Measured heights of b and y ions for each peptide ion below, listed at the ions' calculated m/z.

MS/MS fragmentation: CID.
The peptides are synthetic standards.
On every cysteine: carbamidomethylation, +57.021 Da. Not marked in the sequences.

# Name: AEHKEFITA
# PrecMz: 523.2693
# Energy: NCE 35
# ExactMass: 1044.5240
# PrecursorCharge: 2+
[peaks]
191.103; 24 (y2)
201.087; 4 (b2)
233.624; 2 (b4 2+)
304.187; 2 (y3)
338.146; 8 (b3)
423.229; 100 (y7 2+)
428.222; 23 (b7 2+)
451.255; 2 (y4)
466.241; 13 (b4)
478.745; 89 (b8 2+)
487.751; 16 (y8 2+)
580.298; 1 (y5)
595.283; 5 (b5)
708.393; 14 (y6)
742.352; 10 (b6)
845.452; 12 (y7)
855.436; 56 (b7)

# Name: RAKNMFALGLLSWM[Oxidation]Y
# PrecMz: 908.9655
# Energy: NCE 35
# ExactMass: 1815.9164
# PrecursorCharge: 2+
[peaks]
329.117; 13 (y2)
356.240; 2 (b3)
410.218; 2 (b7 2+)
466.760; 2 (b8 2+)
470.283; 3 (b4)
515.196; 11 (y3)
551.813; 2 (b10 2+)
601.324; 6 (b5)
602.228; 10 (y4)
651.871; 6 (b12 2+)
715.312; 9 (y5)
744.911; 16 (b13 2+)
748.392; 17 (b6)
795.396; 23 (y13 2+)
818.429; 100 (b14 2+)
819.429; 59 (b7)
828.396; 12 (y6)
830.915; 4 (y14 2+)
885.417; 16 (y7)
932.513; 29 (b8)
989.535; 7 (b9)
998.502; 7 (y8)
1069.539; 9 (y9)
1102.619; 27 (b10)
1215.703; 47 (b11)
1216.607; 17 (y10)
1302.735; 16 (b12)
1347.648; 1 (y11)
1461.691; 1 (y12)
1488.814; 14 (b13)
1589.786; 1 (y13)
1635.850; 3 (b14)

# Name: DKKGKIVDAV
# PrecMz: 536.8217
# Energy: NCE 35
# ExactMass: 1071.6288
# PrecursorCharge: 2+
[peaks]
189.123; 3 (y2)
244.129; 5 (b2)
279.174; 3 (b5 2+)
304.150; 2 (y3)
335.716; 1 (b6 2+)
372.224; 6 (b3)
385.250; 3 (b7 2+)
403.219; 4 (y4)
415.261; 6 (y8 2+)
429.246; 4 (b4)
442.764; 26 (b8 2+)
478.282; 51 (b9 2+)
479.308; 100 (y9 2+)
557.341; 2 (b5)
670.425; 6 (b6)
701.419; 23 (y7)
769.493; 7 (b7)
829.514; 28 (y8)
884.520; 7 (b8)
957.609; 3 (y9)

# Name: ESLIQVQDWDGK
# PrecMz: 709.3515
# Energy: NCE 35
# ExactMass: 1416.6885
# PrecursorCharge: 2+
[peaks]
204.134; 2 (y2)
319.161; 11 (y3)
330.166; 10 (b3)
424.201; 1 (y7 2+)
443.250; 12 (b4)
488.230; 4 (y8 2+)
505.241; 15 (y4)
544.772; 10 (y9 2+)
571.309; 9 (b5)
601.314; 12 (y10 2+)
620.267; 36 (y5)
644.830; 2 (y11 2+)
670.377; 16 (b6)
748.326; 70 (y6)
798.436; 8 (b7)
847.394; 67 (y7)
913.463; 6 (b8)
975.453; 100 (y8)
1088.537; 25 (y9)
1099.542; 7 (b9)
1201.621; 4 (y10)
1214.569; 8 (b10)
1271.590; 2 (b11)

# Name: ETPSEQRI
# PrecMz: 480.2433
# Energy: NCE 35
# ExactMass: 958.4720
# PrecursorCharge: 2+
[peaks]
231.098; 4 (b2)
288.203; 6 (y2)
365.198; 100 (y6 2+)
414.696; 15 (b7 2+)
415.182; 5 (b4)
416.262; 17 (y3)
545.304; 3 (y4)
632.336; 2 (y5)
729.389; 13 (y6)
830.437; 4 (y7)

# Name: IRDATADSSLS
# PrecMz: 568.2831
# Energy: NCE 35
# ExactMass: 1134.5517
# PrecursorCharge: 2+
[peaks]
219.134; 6 (y2)
270.192; 6 (b2)
372.188; 3 (b7 2+)
385.219; 3 (b3)
393.198; 4 (y4)
415.704; 1 (b8 2+)
456.257; 6 (b4)
459.220; 19 (b9 2+)
508.225; 6 (y5)
511.741; 9 (y10 2+)
515.762; 100 (b10 2+)
557.304; 4 (b5)
628.341; 9 (b6)
680.310; 3 (y7)
743.368; 19 (b7)
830.400; 9 (b8)
866.374; 1 (y9)
917.432; 43 (b9)
1030.516; 4 (b10)

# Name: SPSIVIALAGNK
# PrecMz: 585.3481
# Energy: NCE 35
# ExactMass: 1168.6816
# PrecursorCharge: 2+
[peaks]
185.092; 9 (b2)
261.156; 4 (y2)
272.124; 4 (b3)
287.171; 3 (y6 2+)
318.177; 16 (y3)
343.713; 11 (y7 2+)
385.208; 14 (b4)
389.214; 26 (y4)
393.248; 4 (y8 2+)
484.277; 52 (b5)
493.306; 9 (y10 2+)
502.298; 28 (y5)
541.832; 100 (y11 2+)
573.336; 54 (y6)
597.361; 15 (b6)
668.398; 21 (b7)
686.420; 70 (y7)
781.482; 17 (b8)
785.488; 84 (y8)
852.519; 18 (b9)
898.572; 12 (y9)
909.540; 6 (b10)
985.604; 23 (y10)
1023.583; 3 (b11)
1082.657; 2 (y11)

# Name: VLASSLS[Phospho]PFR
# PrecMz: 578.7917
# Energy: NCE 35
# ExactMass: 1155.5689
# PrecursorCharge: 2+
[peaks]
175.119; 3 (y1)
213.160; 31 (b2)
284.197; 18 (b3)
322.187; 4 (y2)
350.165; 1 (y5 2+)
371.229; 9 (b4)
393.681; 3 (y6 2+)
419.240; 24 (y3)
437.197; 5 (y7 2+)
458.261; 7 (b5)
472.716; 36 (y8 2+)
529.258; 100 (y9 2+)
571.345; 6 (b6)
586.238; 11 (y4)
699.323; 19 (y5)
738.343; 3 (b7)
786.355; 21 (y6)
873.387; 37 (y7)
944.424; 82 (y8)
982.465; 3 (b9)
1057.508; 2 (y9)

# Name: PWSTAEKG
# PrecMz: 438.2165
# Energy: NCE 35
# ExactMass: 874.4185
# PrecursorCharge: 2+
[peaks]
204.134; 8 (y2)
284.139; 50 (b2)
333.177; 3 (y3)
371.171; 10 (b3)
389.690; 2 (y7 2+)
400.701; 5 (b7 2+)
404.214; 5 (y4)
472.219; 2 (b4)
505.262; 9 (y5)
543.256; 6 (b5)
592.294; 100 (y6)
672.299; 20 (b6)
778.373; 22 (y7)

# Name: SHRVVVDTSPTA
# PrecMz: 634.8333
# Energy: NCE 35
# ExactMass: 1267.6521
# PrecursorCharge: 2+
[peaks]
191.103; 2 (y2)
225.098; 2 (b2)
288.155; 62 (y3)
375.187; 13 (y4)
381.199; 4 (b3)
397.219; 1 (b7 2+)
447.743; 2 (b8 2+)
476.235; 7 (y5)
480.268; 4 (b4)
491.259; 8 (b9 2+)
522.788; 1 (y10 2+)
539.786; 8 (b10 2+)
579.336; 25 (b5)
590.309; 76 (b11 2+)
591.262; 24 (y6)
678.405; 51 (b6)
690.330; 15 (y7)
789.399; 3 (y8)
793.432; 34 (b7)
888.467; 3 (y9)
894.479; 25 (b8)
981.511; 100 (b9)
1044.568; 6 (y10)

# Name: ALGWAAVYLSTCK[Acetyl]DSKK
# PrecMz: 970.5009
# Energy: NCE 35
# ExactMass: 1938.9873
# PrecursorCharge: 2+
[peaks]
362.240; 2 (y3)
428.229; 3 (b4)
477.267; 3 (y4)
499.266; 6 (b5)
554.787; 1 (y9 2+)
570.303; 12 (b6)
636.319; 2 (y10 2+)
647.372; 4 (y5)
669.372; 12 (b7)
685.853; 4 (y11 2+)
721.371; 7 (y12 2+)
756.890; 12 (y13 2+)
807.403; 13 (y6)
832.435; 12 (b8)
833.401; 3 (b15 2+)
849.930; 9 (y14 2+)
878.440; 21 (y15 2+)
897.448; 5 (b16 2+)
908.451; 24 (y7)
934.982; 5 (y16 2+)
945.519; 9 (b9)
995.483; 53 (y8)
1032.551; 3 (b10)
1108.567; 41 (y9)
1133.599; 1 (b11)
1271.630; 100 (y10)
1293.630; 1 (b12)
1370.698; 30 (y11)
1441.736; 34 (y12)
1512.773; 21 (y13)
1578.762; 4 (b14)
1665.794; 2 (b15)
1793.889; 2 (b16)